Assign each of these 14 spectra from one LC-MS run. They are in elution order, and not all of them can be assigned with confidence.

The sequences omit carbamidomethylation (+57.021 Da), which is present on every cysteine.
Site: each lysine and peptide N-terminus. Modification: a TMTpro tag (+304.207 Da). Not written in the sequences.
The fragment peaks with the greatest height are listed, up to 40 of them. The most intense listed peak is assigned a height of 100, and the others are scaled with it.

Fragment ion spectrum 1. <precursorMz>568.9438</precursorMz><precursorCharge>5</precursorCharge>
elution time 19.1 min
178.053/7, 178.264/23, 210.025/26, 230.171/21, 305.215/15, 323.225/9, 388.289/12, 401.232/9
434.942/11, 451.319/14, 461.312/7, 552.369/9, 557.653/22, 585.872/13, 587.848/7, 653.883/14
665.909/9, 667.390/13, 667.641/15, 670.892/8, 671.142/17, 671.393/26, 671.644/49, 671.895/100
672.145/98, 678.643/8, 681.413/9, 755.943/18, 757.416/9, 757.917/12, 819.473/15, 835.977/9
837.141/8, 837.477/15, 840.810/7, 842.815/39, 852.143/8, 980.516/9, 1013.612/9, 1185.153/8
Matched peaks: 305.215 = cleaved tag, 401.232 = b4 2+, 451.319 = y1, 461.312 = b1, 552.369 = y2, 557.653 = b9 3+, 585.872 = y5 2+, 665.909 = b6 2+, 681.413 = y3, 755.943 = y8 2+, 835.977 = b9 2+
Call: RPENPKPQDGKETK
P(correct): 99%
PTMs: only the fixed ones; Molecular formula: C100[13C]28H214N26[15N]8O36; Monoisotopic mass: 2839.6662 Da; Mass error: +5.8 ppm; Intensity explained: 18%; Bonds covered: 7 of 13

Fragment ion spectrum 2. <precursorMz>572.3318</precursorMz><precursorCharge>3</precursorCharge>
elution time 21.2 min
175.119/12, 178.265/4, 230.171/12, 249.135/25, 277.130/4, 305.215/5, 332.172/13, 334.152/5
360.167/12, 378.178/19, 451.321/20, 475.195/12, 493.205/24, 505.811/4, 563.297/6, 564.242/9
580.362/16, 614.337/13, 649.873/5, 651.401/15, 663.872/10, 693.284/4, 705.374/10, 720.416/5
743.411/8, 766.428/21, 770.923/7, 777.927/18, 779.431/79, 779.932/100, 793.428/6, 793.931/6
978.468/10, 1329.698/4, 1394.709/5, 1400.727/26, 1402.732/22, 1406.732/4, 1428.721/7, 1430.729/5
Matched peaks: 175.119 = y1, 305.215 = cleaved tag, 505.811 = b4 2+, 614.337 = b6 2+, 663.872 = b7 2+, 705.374 = y6, 720.416 = b8 2+, 978.468 = y9
Call: KSGEGCVITR
P(correct): 90%
PTMs: only the fixed ones; Molecular formula: C60[13C]14H129N17[15N]4O22S; Monoisotopic mass: 1713.9693 Da; Mass error: +2.5 ppm; Intensity explained: 12%; Bonds covered: 6 of 9

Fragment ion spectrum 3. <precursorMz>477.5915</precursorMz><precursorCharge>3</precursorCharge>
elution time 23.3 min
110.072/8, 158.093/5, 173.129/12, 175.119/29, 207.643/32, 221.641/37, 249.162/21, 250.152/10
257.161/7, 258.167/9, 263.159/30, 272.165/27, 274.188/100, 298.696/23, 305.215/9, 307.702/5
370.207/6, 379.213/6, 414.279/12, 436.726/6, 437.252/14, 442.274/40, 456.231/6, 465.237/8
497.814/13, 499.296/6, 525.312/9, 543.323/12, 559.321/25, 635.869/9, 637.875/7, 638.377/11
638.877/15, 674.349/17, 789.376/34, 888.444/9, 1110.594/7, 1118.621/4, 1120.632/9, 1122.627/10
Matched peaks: 110.072 = imm H, 158.093 = y1-NH3, 175.119 = y1, 221.641 = b1 2+, 257.161 = y2-NH3, 263.159 = b2-H2O 2+, 272.165 = b2 2+, 274.188 = y2, 305.215 = cleaved tag, 370.207 = b4-H2O 2+, 379.213 = b4 2+, 414.279 = a1, 436.726 = b5 2+, 442.274 = b1, 456.231 = b6-H2O 2+, 465.237 = b6 2+, 525.312 = b2-H2O, 543.323 = b2, 559.321 = y5, 674.349 = y6, 789.376 = y7, 888.444 = y8
Call: HTVDDGLDVR
P(correct): 99%
PTMs: only the fixed ones; Molecular formula: C54[13C]7H100N16[15N]2O21; Monoisotopic mass: 1429.7486 Da; Mass error: +2.8 ppm; Intensity explained: 67%; Bonds covered: 8 of 9

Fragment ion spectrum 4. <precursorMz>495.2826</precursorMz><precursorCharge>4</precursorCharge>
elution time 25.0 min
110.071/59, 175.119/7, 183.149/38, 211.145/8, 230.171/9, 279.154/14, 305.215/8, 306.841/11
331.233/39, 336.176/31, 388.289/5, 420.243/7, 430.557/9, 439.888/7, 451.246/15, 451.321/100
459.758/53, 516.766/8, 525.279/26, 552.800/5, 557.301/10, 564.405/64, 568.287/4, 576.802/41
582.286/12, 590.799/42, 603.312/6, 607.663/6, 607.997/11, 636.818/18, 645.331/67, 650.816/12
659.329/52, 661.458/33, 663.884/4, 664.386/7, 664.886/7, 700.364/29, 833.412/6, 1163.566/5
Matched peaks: 110.071 = imm H, 183.149 = int PL-CO, 211.145 = int PL, 305.215 = cleaved tag, 306.841 = b5 3+, 331.233 = y3 2+, 439.888 = b8 3+, 451.246 = b5-NH3 2+, 451.321 = y1, 459.758 = b5 2+, 516.766 = b6-NH3 2+, 525.279 = b6 2+, 564.405 = y2, 582.286 = b7-NH3 2+, 590.799 = b7 2+, 650.816 = b8-NH3 2+, 659.329 = b8 2+, 661.458 = y3, 1163.566 = b7-NH3
Call: RRGEDMMHPLK
P(correct): 99%
PTMs: only the fixed ones; Molecular formula: C72[13C]14H146N22[15N]4O22S2; Monoisotopic mass: 1977.0898 Da; Mass error: +5.8 ppm; Intensity explained: 66%; Bonds covered: 6 of 10

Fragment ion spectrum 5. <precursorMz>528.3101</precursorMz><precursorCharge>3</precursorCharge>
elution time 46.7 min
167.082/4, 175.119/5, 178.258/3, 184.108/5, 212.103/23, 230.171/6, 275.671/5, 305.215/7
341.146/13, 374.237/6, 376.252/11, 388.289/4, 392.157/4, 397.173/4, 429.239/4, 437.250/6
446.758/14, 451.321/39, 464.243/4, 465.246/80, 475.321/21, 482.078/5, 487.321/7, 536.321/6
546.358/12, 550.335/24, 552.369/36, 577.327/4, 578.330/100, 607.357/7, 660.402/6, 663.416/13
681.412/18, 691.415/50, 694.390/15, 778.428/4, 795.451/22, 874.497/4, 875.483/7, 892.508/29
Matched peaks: 184.108 = int PN-CO, 212.103 = int PN, 305.215 = cleaved tag, 341.146 = int PNE, 437.250 = a1, 446.758 = y5 2+, 451.321 = y1, 465.246 = b1, 550.335 = a2, 552.369 = y2, 578.330 = b2, 663.416 = a3, 681.412 = y3, 691.415 = b3, 778.428 = y4-NH3, 795.451 = y4, 874.497 = y5-H2O, 875.483 = y5-NH3, 892.508 = y5
Call: CIIPNETK
P(correct): 50%
Close rivals: CLIPNETK, 50%
The sequence fits with Ile and with Leu.

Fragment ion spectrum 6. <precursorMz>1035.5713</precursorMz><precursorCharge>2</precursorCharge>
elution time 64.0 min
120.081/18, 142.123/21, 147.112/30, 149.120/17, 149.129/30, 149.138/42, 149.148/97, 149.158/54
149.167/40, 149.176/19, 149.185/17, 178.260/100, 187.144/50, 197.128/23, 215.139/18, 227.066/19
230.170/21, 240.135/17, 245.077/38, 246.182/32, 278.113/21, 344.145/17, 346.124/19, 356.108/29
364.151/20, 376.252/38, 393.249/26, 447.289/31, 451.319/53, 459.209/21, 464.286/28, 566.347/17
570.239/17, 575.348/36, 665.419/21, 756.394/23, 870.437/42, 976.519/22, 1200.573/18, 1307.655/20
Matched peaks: 376.252 = b1, 447.289 = b2, 451.319 = y1, 566.347 = y2, 575.348 = b3, 665.419 = y3, 976.519 = b7
Call: AAQLCGAGMAAVVDK
P(correct): 99%
PTMs: only the fixed ones; Molecular formula: C76[13C]14H154N20[15N]4O26S2; Monoisotopic mass: 2069.1259 Da; Mass error: +1.1 ppm; Intensity explained: 18%; Bonds covered: 7 of 14

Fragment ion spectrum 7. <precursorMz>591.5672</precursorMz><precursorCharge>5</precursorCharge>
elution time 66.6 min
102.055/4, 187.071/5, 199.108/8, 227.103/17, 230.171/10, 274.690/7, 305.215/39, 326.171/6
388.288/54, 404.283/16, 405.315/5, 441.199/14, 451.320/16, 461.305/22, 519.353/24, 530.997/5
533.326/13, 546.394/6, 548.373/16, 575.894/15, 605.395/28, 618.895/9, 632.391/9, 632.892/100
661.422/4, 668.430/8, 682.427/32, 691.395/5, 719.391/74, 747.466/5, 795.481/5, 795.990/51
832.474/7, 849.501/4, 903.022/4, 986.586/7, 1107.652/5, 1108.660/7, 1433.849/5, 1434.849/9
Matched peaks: 102.055 = imm E, 187.071 = int EG, 199.108 = int PE-CO, 227.103 = int PE, 274.690 = y2 2+, 305.215 = cleaved tag, 326.171 = int VPE, 404.283 = b1, 441.199 = int PEVD, 451.320 = y1, 519.353 = y4 2+, 530.997 = y9 3+, 533.326 = b2, 546.394 = int IK, 548.373 = y2, 575.894 = y5 2+, 605.395 = y3, 632.892 = b6 2+, 661.422 = int DIK, 682.427 = b7 2+, 691.395 = a4, 719.391 = b4, 747.466 = y8 2+, 795.481 = b9 2+, 795.990 = y9 2+, 832.474 = b5, 986.586 = int PEVDIK
Call: VEGEIKVPEVDIKGPK
P(correct): 99%
PTMs: only the fixed ones; Molecular formula: C110[13C]28H233N23[15N]8O37; Monoisotopic mass: 2952.8006 Da; Mass error: -0.3 ppm; Intensity explained: 78%; Bonds covered: 13 of 15

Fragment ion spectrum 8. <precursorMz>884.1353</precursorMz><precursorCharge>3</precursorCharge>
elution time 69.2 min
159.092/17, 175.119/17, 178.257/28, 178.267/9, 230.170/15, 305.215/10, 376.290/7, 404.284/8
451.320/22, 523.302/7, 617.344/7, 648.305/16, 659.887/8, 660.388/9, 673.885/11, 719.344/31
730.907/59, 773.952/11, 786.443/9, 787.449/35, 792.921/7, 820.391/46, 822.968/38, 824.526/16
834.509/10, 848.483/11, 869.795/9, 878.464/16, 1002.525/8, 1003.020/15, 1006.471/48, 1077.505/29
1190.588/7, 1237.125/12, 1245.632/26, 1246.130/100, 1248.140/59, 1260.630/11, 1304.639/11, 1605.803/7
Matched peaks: 159.092 = imm W, 175.119 = y1, 305.215 = cleaved tag, 376.290 = a1, 404.284 = b1, 523.302 = b6 2+, 617.344 = b8 2+, 648.305 = y6, 673.885 = b9 2+, 719.344 = y7, 730.907 = b10 2+, 786.443 = b4-NH3, 787.449 = b11 2+, 820.391 = y8, 822.968 = b12 2+, 878.464 = precursor-NH3 3+, 1002.525 = y18 2+, 1003.020 = y18 2+ 13C, 1006.471 = y9, 1077.505 = y10, 1190.588 = y11, 1304.639 = y12, 1605.803 = y15
Call: VNERIETSINLAWTAGSNNTR
P(correct): 99%
PTMs: only the fixed ones; Molecular formula: C106[13C]7H185N33[15N]2O38; Monoisotopic mass: 2649.3795 Da; Mass error: +1.7 ppm; Intensity explained: 56%; Bonds covered: 12 of 20

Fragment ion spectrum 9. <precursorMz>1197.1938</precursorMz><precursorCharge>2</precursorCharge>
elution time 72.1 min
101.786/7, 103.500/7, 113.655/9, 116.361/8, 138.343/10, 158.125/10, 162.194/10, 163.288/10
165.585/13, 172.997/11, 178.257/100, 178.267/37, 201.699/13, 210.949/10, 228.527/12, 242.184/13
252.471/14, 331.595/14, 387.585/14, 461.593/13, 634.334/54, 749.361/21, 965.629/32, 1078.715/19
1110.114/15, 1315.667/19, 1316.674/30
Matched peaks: 634.334 = y5, 749.361 = y6, 965.629 = b3, 1078.715 = b4, 1315.667 = y12
Call: VEKIPGGIIEDSCVLR
P(correct): 90%
PTMs: only the fixed ones; Molecular formula: C93[13C]14H183N23[15N]4O31S; Monoisotopic mass: 2392.3645 Da; Mass error: +3.6 ppm; Intensity explained: 27%; Bonds covered: 4 of 15

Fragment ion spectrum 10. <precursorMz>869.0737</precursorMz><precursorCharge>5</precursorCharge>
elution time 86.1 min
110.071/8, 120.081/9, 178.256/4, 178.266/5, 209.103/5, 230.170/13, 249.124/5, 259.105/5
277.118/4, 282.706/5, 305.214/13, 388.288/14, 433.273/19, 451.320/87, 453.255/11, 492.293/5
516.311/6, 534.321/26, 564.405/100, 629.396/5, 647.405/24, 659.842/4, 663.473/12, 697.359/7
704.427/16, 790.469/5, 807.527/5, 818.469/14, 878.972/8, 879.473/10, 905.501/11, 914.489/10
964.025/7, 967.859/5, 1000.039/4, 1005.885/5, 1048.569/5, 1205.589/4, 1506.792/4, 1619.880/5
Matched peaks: 110.071 = imm H, 120.081 = imm F, 209.103 = int HA, 249.124 = int EF-CO, 259.105 = int GNS, 277.118 = int EF, 282.706 = y2 2+, 305.214 = cleaved tag, 433.273 = b1, 451.320 = y1, 516.311 = b2-H2O, 534.321 = b2, 564.405 = y2, 629.396 = b3-H2O, 647.405 = b3, 663.473 = y3, 704.427 = b4, 790.469 = int DKLE, 807.527 = y5, 818.469 = b5, 878.972 = b14 2+, 879.473 = b14 2+ 13C, 905.501 = b6, 914.489 = b15 2+, 964.025 = b16 2+, 967.859 = b22 3+, 1048.569 = b24 3+, 1205.589 = b9-H2O, 1506.792 = b12, 1619.880 = b13
Call: QTIGNSCGTIGLIHAVANNQDKLEFEDGSVLK
P(correct): 99%
PTMs: only the fixed ones; Molecular formula: C170[13C]21H313N45[15N]6O60S; Monoisotopic mass: 4340.3256 Da; Mass error: +1.5 ppm; Intensity explained: 86%; Bonds covered: 17 of 31

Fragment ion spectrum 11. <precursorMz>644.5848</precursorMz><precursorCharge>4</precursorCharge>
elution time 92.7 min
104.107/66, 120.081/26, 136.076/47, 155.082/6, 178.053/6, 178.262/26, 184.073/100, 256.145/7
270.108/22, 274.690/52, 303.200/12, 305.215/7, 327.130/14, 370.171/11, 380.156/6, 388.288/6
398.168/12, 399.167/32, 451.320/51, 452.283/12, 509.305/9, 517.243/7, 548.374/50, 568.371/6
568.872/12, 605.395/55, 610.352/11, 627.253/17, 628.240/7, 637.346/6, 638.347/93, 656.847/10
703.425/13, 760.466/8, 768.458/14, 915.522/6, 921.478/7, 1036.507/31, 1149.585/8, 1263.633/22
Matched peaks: 120.081 = imm F, 136.076 = imm Y, 155.082 = int PG, 270.108 = int PGD, 274.690 = y2 2+, 303.200 = y3 2+, 305.215 = cleaved tag, 327.130 = int PGDG, 398.168 = int PGDGA, 399.167 = int PWD, 451.320 = y1, 452.283 = b1, 509.305 = b2, 548.374 = y2, 605.395 = y3, 610.352 = a3, 638.347 = b3, 656.847 = y10 2+, 768.458 = y4, 915.522 = y5, 921.478 = b5, 1036.507 = b6, 1149.585 = b7, 1263.633 = b8
Call: FGEPWDLNPGDGAFYGPK
P(correct): 99%
PTMs: only the fixed ones; Molecular formula: C109[13C]14H173N23[15N]4O33; Monoisotopic mass: 2574.3040 Da; Mass error: +2.4 ppm; Intensity explained: 67%; Bonds covered: 12 of 17

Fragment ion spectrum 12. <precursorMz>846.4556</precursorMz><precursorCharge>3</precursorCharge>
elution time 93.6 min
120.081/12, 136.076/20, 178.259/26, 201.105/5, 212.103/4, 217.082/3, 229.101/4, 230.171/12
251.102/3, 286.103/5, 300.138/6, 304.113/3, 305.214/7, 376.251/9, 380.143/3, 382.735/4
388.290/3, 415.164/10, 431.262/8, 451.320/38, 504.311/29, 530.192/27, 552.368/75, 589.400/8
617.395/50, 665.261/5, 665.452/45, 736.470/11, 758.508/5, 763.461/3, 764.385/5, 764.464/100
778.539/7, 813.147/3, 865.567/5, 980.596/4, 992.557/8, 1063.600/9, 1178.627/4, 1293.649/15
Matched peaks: 120.081 = imm F, 136.076 = imm Y, 201.105 = int PM-CO, 217.082 = int TD, 229.101 = int PM, 286.103 = int TDS-H2O, 300.138 = int PMA, 304.113 = int TDS, 305.214 = cleaved tag, 376.251 = b1, 380.143 = int DYT, 415.164 = int PMAD, 451.320 = y1, 504.311 = b2, 530.192 = int PMADD, 552.368 = y2, 589.400 = a3, 617.395 = b3, 665.452 = y3, 736.470 = a4, 764.464 = b4, 778.539 = y4, 865.567 = y5, 980.596 = y6, 992.557 = b6, 1063.600 = b7, 1178.627 = b8, 1293.649 = b9
Call: AQIFPMADDYTDSLITK
P(correct): 99%
PTMs: only the fixed ones; Molecular formula: C102[13C]14H183N21[15N]4O35S; Monoisotopic mass: 2536.3380 Da; Mass error: +2.7 ppm; Intensity explained: 86%; Bonds covered: 14 of 16

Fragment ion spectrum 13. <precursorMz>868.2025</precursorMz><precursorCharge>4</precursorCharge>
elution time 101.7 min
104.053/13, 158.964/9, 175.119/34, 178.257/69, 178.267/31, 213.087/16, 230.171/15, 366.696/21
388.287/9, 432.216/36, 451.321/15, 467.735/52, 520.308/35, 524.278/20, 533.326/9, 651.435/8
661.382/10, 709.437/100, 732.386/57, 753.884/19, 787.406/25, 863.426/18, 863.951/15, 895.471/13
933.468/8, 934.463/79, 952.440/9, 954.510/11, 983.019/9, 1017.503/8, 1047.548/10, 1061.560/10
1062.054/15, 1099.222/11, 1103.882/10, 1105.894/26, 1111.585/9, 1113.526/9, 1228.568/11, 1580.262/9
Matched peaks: 104.053 = imm M, 175.119 = y1, 213.087 = int PD, 520.308 = b2, 709.437 = y6, 732.386 = b4, 863.426 = b5, 863.951 = precursor-NH3 4+, 934.463 = b6, 1047.548 = b7, 1061.560 = y15 2+, 1062.054 = y15 2+ 13C, 1228.568 = y10
Call: SQPDMAIMAVNTFVKDCEDPNPLIR
P(correct): 90%
PTMs: only the fixed ones; Molecular formula: C138[13C]14H247N35[15N]4O46S3; Monoisotopic mass: 3468.7701 Da; Mass error: +3.1 ppm; Intensity explained: 46%; Bonds covered: 9 of 24

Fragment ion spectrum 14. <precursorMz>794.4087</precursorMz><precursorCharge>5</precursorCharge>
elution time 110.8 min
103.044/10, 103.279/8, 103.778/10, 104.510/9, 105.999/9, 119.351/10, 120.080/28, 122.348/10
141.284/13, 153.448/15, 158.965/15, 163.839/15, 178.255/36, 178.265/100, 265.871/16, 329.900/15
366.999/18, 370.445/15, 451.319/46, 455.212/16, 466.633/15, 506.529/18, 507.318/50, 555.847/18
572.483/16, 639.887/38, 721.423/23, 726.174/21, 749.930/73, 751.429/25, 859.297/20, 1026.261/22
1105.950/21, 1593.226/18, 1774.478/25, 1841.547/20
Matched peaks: 120.080 = imm F, 451.319 = y1, 455.212 = int DPLE, 507.318 = b3 2+, 555.847 = b4 2+, 639.887 = b6 2+, 721.423 = b7 2+, 749.930 = b8 2+, 751.429 = y4
Call: FKEPPAYGPMCDILWSDPLEDFGNEK
P(correct): 90%
PTMs: only the fixed ones; Molecular formula: C163[13C]21H274N34[15N]6O52S2; Monoisotopic mass: 3966.9994 Da; Mass error: +1.9 ppm; Intensity explained: 38%; Bonds covered: 7 of 25

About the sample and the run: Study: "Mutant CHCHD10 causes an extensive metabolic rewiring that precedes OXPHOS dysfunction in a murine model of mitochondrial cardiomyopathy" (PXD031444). Organism of origin: Mus musculus. Experimental condition: material: heart. Digestion: trypsin. Fragment spectra were generated by HCD and measured on Orbitrap Fusion Lumos.